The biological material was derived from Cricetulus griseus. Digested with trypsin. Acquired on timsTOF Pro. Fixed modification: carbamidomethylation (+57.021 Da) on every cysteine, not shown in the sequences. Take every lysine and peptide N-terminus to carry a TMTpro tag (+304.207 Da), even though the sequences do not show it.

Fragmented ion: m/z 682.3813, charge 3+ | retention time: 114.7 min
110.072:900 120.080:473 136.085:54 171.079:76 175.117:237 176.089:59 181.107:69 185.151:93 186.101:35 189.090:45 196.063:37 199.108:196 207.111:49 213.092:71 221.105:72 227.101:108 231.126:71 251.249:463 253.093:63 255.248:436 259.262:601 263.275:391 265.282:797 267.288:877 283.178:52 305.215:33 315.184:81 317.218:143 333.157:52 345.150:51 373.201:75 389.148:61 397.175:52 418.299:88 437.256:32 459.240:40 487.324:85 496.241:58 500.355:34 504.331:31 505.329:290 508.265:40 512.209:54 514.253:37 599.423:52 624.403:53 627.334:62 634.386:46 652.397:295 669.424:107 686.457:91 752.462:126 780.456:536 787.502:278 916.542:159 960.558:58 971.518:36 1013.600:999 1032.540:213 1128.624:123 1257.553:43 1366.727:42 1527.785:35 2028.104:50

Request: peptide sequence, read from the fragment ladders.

Neutral precursor mass: 2044.122 Da, from m/z 682.3813 at charge 3+.

y series, read from the C-terminus, starting from water plus a proton (19.018):
y1 175.117: +156.099 = R
y? 500.355: +325.238 = an unresolved gap
y? 599.423: +99.068 = V
y? 686.457: +87.034 = S
y? 787.502: +101.045 = T
y? 916.542: +129.040 = E
y? 1013.600: +97.058 = P
y? 1128.624: +115.024 = D
What remains between the final y ion and the whole peptide (MH+)? 916.51 = an unresolved gap

b series, read from the N-terminus, starting from a proton (1.007):
b1 418.299: +417.292 = L/I with the terminal +304.21
b2 505.329: +87.030 = S
b3 652.397: +147.068 = F
b4 780.456: +128.059 = Q
b6 1032.540: +252.084 = a gap (could be D + H, in either order)

From b 780.456, y 1128.624 and the neutral mass: 137.06 = H

Sequence with mass gaps: LSFQHDPETSV{325.238}R. Read L as L or I.

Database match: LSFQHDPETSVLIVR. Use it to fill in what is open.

LIV accounts for the 325.238 gap (calc. 325.237).
Peptide mass: 2044.128 Da (calculated).

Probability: 0.99
What each peak is: {"110.072": "Imm-H", "120.080": "Imm-F", "175.117": "y1", "199.108": "internal PE-CO", "227.101": "internal PE", "253.093": "internal HD", "305.215": "whole tag", "418.299": "b1", "487.324": "b2-H2O", "500.355": "y4", "505.329": "b2", "508.265": "b6-NH3(2+)", "514.253": "internal PETSV", "599.423": "y5", "624.403": "a3", "627.334": "internal PETSVL", "634.386": "b3-H2O", "652.397": "b3", "669.424": "y6-NH3", "686.457": "y6", "752.462": "a4", "780.456": "b4", "787.502": "y7", "916.542": "y8", "1013.600": "y9", "1032.540": "b6", "1128.624": "y10", "1527.785": "b11-H2O"}